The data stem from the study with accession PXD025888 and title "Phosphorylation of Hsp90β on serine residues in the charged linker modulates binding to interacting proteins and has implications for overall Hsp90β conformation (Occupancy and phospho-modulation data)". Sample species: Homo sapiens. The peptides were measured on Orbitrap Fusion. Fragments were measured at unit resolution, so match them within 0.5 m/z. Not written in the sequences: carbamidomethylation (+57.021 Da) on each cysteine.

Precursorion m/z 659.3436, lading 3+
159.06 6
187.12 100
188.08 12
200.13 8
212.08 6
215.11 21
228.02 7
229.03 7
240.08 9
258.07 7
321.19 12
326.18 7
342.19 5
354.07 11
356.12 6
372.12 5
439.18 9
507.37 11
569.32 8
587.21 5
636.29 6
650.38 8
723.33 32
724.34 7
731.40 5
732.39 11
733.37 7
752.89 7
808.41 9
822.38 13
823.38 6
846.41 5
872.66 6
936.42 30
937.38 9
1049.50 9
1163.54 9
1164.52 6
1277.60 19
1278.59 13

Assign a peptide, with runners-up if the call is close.
* TIEQNINNLNVSEADR[+10.0083]K[+8.0142] (confidence 0.99)

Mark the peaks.
187.12,a2
215.11,b2
321.19,y2
326.18,b3-H2O
507.37,y4
636.29,y5
723.33,y6
724.34,y6 isotope
752.89,y13++
808.41,y14-NH3++ or y14-H2O++
822.38,y7
823.38,y7 isotope
936.42,y8
937.38,y8 isotope
1049.50,y9
1163.54,y10
1164.52,y10 isotope
1277.60,y11
1278.59,y11 isotope

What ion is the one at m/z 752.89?
m/z 752.89 represents y13++, namely the last 13 residues (NINNLNVSEADRK), charge 2+.